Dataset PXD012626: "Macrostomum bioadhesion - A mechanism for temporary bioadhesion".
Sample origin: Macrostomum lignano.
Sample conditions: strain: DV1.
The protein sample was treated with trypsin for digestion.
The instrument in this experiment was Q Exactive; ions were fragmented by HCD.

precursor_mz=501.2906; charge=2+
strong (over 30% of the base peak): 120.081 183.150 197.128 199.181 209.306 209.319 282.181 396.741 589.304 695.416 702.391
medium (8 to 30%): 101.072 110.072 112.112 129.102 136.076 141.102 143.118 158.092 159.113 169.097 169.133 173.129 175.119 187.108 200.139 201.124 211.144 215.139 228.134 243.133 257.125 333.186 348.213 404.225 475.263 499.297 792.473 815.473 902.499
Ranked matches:
1. VSIINAATGR (confidence 99%)
Calculated monoisotopic mass: 1000.5665 Da; Error: +0.1 ppm; Explained intensity: 32%; Bond coverage: 8 of 9; Residues the ladder does not order: T8-G9
Fragment assignments: [(158.092, "y1-NH3+"), (159.113, "a2+"), (169.097, "b2-H2O+"), (175.119, "y1+"), (187.108, "b2+"), (257.125, "int(NAA)"), (282.181, "b3-H2O+"), (333.186, "y3+"), (404.225, "y4+"), (475.263, "y5+"), (589.304, "y6+"), (702.391, "y7+"), (815.473, "y8+"), (902.499, "y9+")]